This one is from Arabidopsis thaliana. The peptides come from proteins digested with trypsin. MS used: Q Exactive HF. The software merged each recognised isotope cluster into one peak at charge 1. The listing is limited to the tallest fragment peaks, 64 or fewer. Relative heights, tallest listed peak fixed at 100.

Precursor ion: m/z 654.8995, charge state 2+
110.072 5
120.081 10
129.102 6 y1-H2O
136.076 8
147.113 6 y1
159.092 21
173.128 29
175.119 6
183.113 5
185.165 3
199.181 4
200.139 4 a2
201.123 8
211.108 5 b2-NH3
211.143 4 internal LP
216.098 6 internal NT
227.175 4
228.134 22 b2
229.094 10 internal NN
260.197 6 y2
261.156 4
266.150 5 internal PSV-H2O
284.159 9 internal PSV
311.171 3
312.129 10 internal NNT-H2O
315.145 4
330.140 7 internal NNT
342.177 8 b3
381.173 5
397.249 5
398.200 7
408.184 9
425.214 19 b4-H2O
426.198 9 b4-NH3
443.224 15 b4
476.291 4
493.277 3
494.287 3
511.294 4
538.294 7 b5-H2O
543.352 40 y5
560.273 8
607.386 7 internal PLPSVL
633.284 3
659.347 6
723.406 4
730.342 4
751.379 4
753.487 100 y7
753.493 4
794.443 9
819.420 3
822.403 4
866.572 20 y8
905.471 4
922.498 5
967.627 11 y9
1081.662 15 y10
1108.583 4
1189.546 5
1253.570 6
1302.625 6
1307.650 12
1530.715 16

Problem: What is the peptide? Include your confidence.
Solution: INNTLPLPSVLK 99%

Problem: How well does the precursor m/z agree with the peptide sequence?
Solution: m/z calculated: 654.8979. Resulting error: +2.4 ppm.